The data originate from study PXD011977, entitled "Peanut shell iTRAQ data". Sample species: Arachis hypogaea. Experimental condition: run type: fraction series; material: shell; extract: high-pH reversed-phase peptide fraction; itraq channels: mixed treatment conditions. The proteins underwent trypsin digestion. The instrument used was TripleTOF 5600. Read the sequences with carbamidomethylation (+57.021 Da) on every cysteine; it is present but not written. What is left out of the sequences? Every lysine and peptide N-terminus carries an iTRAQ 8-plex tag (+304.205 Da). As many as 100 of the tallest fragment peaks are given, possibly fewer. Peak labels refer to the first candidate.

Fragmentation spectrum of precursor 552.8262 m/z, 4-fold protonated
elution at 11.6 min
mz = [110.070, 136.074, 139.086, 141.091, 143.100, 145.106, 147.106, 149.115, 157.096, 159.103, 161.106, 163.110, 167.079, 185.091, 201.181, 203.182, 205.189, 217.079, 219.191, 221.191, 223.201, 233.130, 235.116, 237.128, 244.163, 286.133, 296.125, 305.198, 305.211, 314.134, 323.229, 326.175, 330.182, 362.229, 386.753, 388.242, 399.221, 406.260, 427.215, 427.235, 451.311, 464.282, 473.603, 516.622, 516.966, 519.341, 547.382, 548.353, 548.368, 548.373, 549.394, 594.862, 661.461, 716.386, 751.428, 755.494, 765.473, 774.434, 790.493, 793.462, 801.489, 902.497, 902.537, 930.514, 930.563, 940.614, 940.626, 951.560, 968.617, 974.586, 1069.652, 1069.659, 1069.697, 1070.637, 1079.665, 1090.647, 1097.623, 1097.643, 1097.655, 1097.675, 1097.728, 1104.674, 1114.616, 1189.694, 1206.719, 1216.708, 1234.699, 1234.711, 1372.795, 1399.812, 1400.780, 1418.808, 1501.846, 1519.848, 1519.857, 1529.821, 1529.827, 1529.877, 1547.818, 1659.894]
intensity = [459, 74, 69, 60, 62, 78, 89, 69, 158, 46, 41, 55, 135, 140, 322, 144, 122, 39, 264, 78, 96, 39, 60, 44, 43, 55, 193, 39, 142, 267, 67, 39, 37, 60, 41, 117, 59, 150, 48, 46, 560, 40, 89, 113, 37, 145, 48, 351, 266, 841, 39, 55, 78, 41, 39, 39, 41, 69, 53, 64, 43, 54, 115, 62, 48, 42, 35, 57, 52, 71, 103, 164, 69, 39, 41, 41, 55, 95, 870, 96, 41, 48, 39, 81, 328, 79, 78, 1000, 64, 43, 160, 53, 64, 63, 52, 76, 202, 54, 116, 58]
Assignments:
- 110.07: imm. H
- 157.10: int PS-CO
- 167.08: int PS-H2O
- 185.09: int PS
- 296.13: int PSE-H2O
- 305.21: tag ion
- 314.13: int PSE
- 386.75: b4++
- 406.26: b1
- 427.22: int PSEL
- 451.31: y1
- 473.60: b10+++
- 516.62: b11+++
- 519.34: b2
- 548.37: y2
- 661.46: y3
- 716.39: int PRPVEH
- 774.43: b11++
- 790.49: y4
- 940.63: a6
- 968.62: b6
- 974.59: y6
- 1069.66: a7
- 1079.67: b7-H2O
- 1097.66: b7
- 1206.72: a8
- 1216.71: b8-H2O
- 1234.71: b8
- 1400.78: b10-H2O
- 1418.81: b10
- 1519.85: a11
- 1529.83: b11-H2O
- 1547.82: b11
Interpretation: TIPRPVEHPSELPK 99%
Mods: only the fixed ones | Elemental formula: C86[13C]14H166N26[15N]2O27 | Theoretical neutral mass: 2207.2888 Da | Matched intensity: 58% | Measured neutral mass: 2207.276 Da